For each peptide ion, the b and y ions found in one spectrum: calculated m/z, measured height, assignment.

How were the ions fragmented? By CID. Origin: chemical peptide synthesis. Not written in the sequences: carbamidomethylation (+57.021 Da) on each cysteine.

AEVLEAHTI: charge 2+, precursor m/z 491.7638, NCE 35
201.087	536 "b2"
233.150	62 "y2"
300.155	517 "b3"
342.190	30 "y6^2"
370.208	201 "y3"
391.724	386 "y7^2"
413.239	352 "b4"
426.217	104 "b8^2"
441.246	355 "y4"
456.245	60 "y8^2"
542.282	237 "b5"
570.288	701 "y5"
613.319	79 "b6"
683.372	780 "y6"
750.378	80 "b7"
782.441	999 "y7"
851.426	79 "b8"
911.483	3 "y8"

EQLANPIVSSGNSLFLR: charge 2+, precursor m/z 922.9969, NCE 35
288.203	24 "y2"
371.193	30 "b3"
435.271	148 "y3"
442.230	34 "b4"
540.296	26 "y10^2"
548.355	59 "y4"
556.273	128 "b5"
635.388	135 "y5"
645.364	79 "y12^2"
653.325	20 "b6"
702.386	100 "y13^2"
749.430	201 "y6"
766.409	90 "b7"
794.446	172 "y15^2"
806.452	240 "y7"
858.476	39 "y16^2"
865.478	255 "b8"
893.484	366 "y8"
952.510	110 "b9"
980.516	957 "y9"
1039.542	39 "b10"
1079.584	358 "y10"
1096.563	19 "b11"
1192.668	62 "y11"
1210.606	41 "b12"
1289.721	999 "y12"
1297.638	17 "b13"
1403.764	223 "y13"
1410.722	76 "b14"
1474.801	93 "y14"
1557.791	25 "b15"
1587.885	21 "y15"
1670.875	37 "b16"

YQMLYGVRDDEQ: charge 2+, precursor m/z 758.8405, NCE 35
276.119	19 "y2"
292.129	361 "b2"
381.175	1 "y6^2"
391.146	10 "y3"
423.170	259 "b3"
491.217	43 "y8^2"
506.173	25 "y4"
506.258	25 "b8^2"
536.254	176 "b4"
547.759	5 "y9^2"
563.771	4 "b9^2"
613.280	72 "y10^2"
621.285	39 "b10^2"
662.274	630 "y5"
677.309	64 "y11^2"
685.806	125 "b11^2"
699.317	258 "b5"
761.342	1 "y6"
818.364	901 "y7"
855.407	252 "b7"
981.427	999 "y8"
1011.508	118 "b8"
1094.511	377 "y9"
1126.535	59 "b9"
1225.552	662 "y10"
1241.562	112 "b10"
1353.610	8 "y11"
1370.604	238 "b11"

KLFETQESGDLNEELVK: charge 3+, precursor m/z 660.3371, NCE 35
195.131	2 "b3^2"
242.186	21 "b2"
246.181	65 "y2"
309.179	3 "y5^2"
310.176	5 "b5^2"
359.265	92 "y3"
366.200	27 "y6^2"
374.205	14 "b6^2"
389.255	69 "b3"
422.742	123 "y7^2"
438.727	82 "b7^2"
480.256	36 "y8^2"
482.243	115 "b8^2"
488.308	153 "y4"
508.767	120 "y9^2"
510.753	63 "b9^2"
518.297	119 "b4"
552.283	210 "y10^2"
568.267	245 "b10^2"
617.350	390 "y5"
619.345	125 "b5"
624.809	583 "b11^2"
680.833	19 "y12^2"
681.830	89 "b12^2"
731.357	999 "y13^2"
731.393	999 "y6"
746.352	149 "b13^2"
747.404	168 "b6"
795.878	43 "y14^2"
810.873	152 "b14^2"
844.477	216 "y7"
867.415	294 "b15^2"
869.413	59 "y15^2"
876.446	201 "b7"
916.949	881 "b16^2"
925.955	11 "y16^2"
959.504	161 "y8"
963.478	83 "b8"
1016.526	231 "y9"
1020.500	48 "b9"
1103.558	104 "y10"
1135.527	134 "b10"
1232.600	22 "y11"
1248.611	13 "b11"
1360.659	1 "y12"
1362.654	1 "b12"
1491.696	1 "b13"
1590.749	1 "y14"

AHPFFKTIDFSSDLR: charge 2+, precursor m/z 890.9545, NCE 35
288.203	94 "y2"
306.156	3 "b3"
403.230	2 "y3"
420.198	1 "y7^2"
453.224	20 "b4"
490.262	8 "y4"
527.264	1 "y9^2"
529.277	1 "b9^2"
577.294	19 "y5"
591.312	3 "y10^2"
600.293	37 "b5"
646.327	1 "b11^2"
664.846	24 "y11^2"
724.362	202 "y6"
728.388	30 "b6"
738.380	6 "y12^2"
786.906	999 "y13^2"
829.436	22 "b7"
839.389	77 "y7"
942.520	22 "b8"
952.473	47 "y8"
1053.521	144 "y9"
1057.547	113 "b9"
1181.616	55 "y10"
1204.615	8 "b10"
1291.647	4 "b11"
1328.684	40 "y11"
1378.679	2 "b12"
1475.753	23 "y12"
1493.706	87 "b13"
1572.806	110 "y13"
1606.790	4 "b14"

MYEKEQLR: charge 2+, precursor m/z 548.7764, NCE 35
175.119	76 "y1"
273.156	1 "y4^2"
288.203	86 "y2"
295.111	238 "b2"
337.203	74 "y5^2"
341.149	1 "b5^2"
401.725	160 "y6^2"
405.179	2 "b6^2"
416.262	344 "y3"
424.154	207 "b3"
461.721	13 "b7^2"
483.256	679 "y7^2"
545.304	101 "y4"
552.249	14 "b4"
673.399	759 "y5"
681.291	104 "b5"
802.442	999 "y6"
809.350	37 "b6"
922.434	80 "b7"
965.505	206 "y7"

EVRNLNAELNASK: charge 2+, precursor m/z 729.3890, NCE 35
229.118	1 "b2"
234.145	56 "y2"
305.182	56 "y3"
331.179	1 "y6^2"
385.219	30 "b3"
399.217	9 "b7^2"
419.225	74 "y4"
463.738	18 "b8^2"
480.261	9 "y9^2"
499.262	21 "b4"
520.280	25 "b9^2"
532.309	156 "y5"
537.283	3 "y10^2"
577.302	32 "b10^2"
612.346	170 "b5"
612.820	170 "b11^2"
615.333	43 "y11^2"
656.336	81 "b12^2"
661.352	58 "y6"
664.868	999 "y12^2"
732.389	1 "y7"
797.426	82 "b7"
846.432	54 "y8"
926.469	315 "b8"
959.516	17 "y9"
1039.553	191 "b9"
1073.559	53 "y10"
1153.596	129 "b10"
1224.633	202 "b11"
1229.660	5 "y11"
1311.665	137 "b12"
1328.728	8 "y12"

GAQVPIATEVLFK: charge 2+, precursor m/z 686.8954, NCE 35
257.124	136 "b3"
294.181	18 "y2"
356.193	235 "b4"
404.234	1 "y7^2"
407.265	17 "y3"
453.246	9 "b5"
506.334	16 "y4"
509.303	17 "y9^2"
566.330	17 "b6"
622.866	73 "y11^2"
635.376	13 "y5"
637.367	30 "b7"
658.385	15 "y12^2"
736.424	33 "y6"
738.414	8 "b8"
807.461	23 "y7"
867.457	11 "b9"
920.545	13 "y8"
966.525	19 "b10"
1017.598	999 "y9"
1079.609	28 "b11"
1116.666	79 "y10"
1226.678	18 "b12"
1244.725	1 "y11"

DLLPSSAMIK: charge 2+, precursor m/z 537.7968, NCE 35
229.118	258 "b2"
260.197	2 "y2"
275.157	1 "y5^2"
342.202	349 "b3"
367.199	60 "y7^2"
391.237	3 "y3"
423.741	131 "y8^2"
439.255	7 "b4"
462.274	3 "y4"
480.283	3 "y9^2"
526.287	3 "b5"
549.307	3 "y5"
613.319	1 "b6"
636.339	10 "y6"
684.356	5 "b7"
733.391	999 "y7"
815.397	7 "b8"
846.475	123 "y8"
928.481	14 "b9"

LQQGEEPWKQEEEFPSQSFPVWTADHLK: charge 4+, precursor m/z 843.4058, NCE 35
242.150	18 "b2"
260.197	1 "y2"
292.164	1 "y5^2"
323.843	5 "y8^3"
356.194	3 "y9^3"
370.208	34 "b3"
397.256	27 "y3"
405.217	2 "y10^3"
427.230	15 "b4"
434.228	1 "y11^3"
435.727	18 "y7^2"
476.914	5 "y12^3"
485.261	2 "y8^2"
512.283	16 "y4"
533.788	178 "y9^2"
538.275	46 "y14^3"
548.775	9 "b9^2"
556.273	26 "b5"
583.320	32 "y5"
587.298	37 "y15^3"
607.322	41 "y10^2"
612.804	20 "b10^2"
630.312	8 "y16^3"
650.838	35 "y11^2"
673.327	11 "y17^3"
677.325	112 "b11^2"
684.367	77 "y6"
685.315	77 "b6"
714.867	27 "y12^2"
716.341	18 "y18^3"
741.847	69 "b12^2"
758.383	47 "y13^2"
782.368	11 "b7"
801.725	67 "y20^3"
806.910	999 "y14^2"
870.447	144 "y7"
879.902	393 "b14^2"
880.444	393 "y15^2"
896.103	31 "y22^3"
928.429	28 "b15^2"
939.117	110 "y23^3"
944.965	170 "y16^2"
968.447	42 "b8"
969.515	53 "y8"
971.945	22 "b16^2"
1001.138	625 "y25^3"
1009.486	211 "y17^2"
1035.974	18 "b17^2"
1043.824	975 "y26^3"
1066.568	401 "y9"
1074.008	125 "y18^2"
1075.504	51 "b27^3"
1079.490	100 "b18^2"
1086.511	20 "y27^3"
1096.542	30 "b9"
1138.037	41 "y19^2"
1153.024	91 "b19^2"
1201.550	10 "b20^2"
1202.084	10 "y20^2"
1213.636	32 "y10"
1224.601	15 "b10"
1251.085	51 "b21^2"
1300.668	34 "y11"
1343.651	2 "y22^2"
1344.124	15 "b22^2"
1353.643	17 "b11"
1394.648	2 "b23^2"
1408.172	4 "y23^2"
1428.727	6 "y12"
1482.686	4 "b12"
1501.204	13 "y25^2"
1515.759	7 "y13"
1611.729	11 "b13"
1612.752	21 "b27^2"
1612.812	21 "y14"
1758.797	21 "b14"
1759.880	28 "y15"